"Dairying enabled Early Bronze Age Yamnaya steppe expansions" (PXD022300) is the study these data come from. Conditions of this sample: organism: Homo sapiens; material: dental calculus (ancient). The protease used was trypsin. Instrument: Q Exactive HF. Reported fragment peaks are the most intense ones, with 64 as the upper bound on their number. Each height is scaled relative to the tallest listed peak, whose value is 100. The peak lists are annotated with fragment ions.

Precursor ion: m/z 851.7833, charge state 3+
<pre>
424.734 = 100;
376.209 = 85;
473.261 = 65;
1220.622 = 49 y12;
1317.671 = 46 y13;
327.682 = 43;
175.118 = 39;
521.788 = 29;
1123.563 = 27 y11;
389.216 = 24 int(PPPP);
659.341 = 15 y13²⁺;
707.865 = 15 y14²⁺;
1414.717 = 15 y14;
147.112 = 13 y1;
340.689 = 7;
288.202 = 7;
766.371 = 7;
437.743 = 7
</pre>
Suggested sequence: APPPPPPPPPPPPPPPPAAPQ(deam)PTSEK, probability 0.50